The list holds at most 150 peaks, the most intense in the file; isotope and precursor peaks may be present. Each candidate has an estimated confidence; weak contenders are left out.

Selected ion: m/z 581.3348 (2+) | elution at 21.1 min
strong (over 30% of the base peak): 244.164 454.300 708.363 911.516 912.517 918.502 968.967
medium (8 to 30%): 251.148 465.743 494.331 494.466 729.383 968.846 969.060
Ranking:
1) HLNTIEPLPK (prob. 0.90)
Modifications: none
Intensity explained: 69%
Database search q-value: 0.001
Protein match: Uncharacterized protein (SS50377_10407, V6LZM5)
Protein positions: 230-239
Taxon: Spironucleus salmonicida
Stretches of unproven order: H1-L2, N3-E6, P7-L8, P9-K10
Peak annotations: 244.164 -> y2 | 251.148 -> b2 | 454.300 -> y4 | 708.363 -> b6 | 911.516 -> y8 | 912.517 -> y8 isotope | 918.502 -> b8

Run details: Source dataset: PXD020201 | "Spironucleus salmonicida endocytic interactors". Organism of origin: Spironucleus salmonicida. Sample conditions: extract: native anti-HA co-immunoprecipitation eluate. Digestion protease: trypsin. Run on Orbitrap Fusion Lumos.